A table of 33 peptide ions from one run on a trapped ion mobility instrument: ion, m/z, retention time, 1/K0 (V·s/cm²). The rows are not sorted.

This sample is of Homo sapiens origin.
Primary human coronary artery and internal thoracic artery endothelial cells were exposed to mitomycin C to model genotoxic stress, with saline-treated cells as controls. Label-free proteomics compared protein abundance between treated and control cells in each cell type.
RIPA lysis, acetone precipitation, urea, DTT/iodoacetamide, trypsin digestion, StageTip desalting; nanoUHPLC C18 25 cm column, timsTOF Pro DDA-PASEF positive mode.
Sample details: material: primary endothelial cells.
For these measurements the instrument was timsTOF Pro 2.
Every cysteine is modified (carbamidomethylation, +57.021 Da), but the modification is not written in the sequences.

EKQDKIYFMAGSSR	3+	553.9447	17.4	0.824
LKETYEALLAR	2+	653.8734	26.4	0.958
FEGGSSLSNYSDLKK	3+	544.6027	19.1	0.810
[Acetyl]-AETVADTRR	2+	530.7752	9.8	0.875
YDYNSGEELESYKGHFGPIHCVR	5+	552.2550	27.5	0.852
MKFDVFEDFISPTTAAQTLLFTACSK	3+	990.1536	62.6	1.061
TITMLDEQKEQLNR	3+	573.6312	21.3	0.836
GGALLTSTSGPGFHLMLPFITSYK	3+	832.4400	61.2	1.039
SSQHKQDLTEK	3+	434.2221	0.5	0.700
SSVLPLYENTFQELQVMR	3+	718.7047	59.1	0.934
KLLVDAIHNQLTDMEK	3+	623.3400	37.8	0.864
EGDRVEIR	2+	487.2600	8.2	0.822
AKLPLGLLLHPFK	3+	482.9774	51.8	0.791
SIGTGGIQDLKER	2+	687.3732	17.4	1.029
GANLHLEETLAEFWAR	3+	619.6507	55.9	0.884
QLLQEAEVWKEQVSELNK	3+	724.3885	46.2	0.959
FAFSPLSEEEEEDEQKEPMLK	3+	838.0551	40.9	1.020
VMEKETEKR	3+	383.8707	5.0	0.706
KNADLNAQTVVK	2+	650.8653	11.8	0.942
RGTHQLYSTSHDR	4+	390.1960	5.9	0.756
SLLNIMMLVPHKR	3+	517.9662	52.4	0.767
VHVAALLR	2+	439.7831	27.2	0.812
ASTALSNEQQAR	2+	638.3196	7.6	0.937
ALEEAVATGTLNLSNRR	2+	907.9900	28.8	1.206
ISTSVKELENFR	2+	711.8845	26.7	1.055
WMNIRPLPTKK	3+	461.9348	22.1	0.710
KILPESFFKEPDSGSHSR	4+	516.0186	26.3	0.823
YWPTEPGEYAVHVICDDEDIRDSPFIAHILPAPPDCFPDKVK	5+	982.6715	59.0	1.084
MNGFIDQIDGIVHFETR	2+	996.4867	56.8	1.158
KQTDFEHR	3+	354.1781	5.6	0.671
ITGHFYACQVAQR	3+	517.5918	16.1	0.778
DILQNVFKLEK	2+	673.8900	49.6	1.008
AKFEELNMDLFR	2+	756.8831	45.2	1.027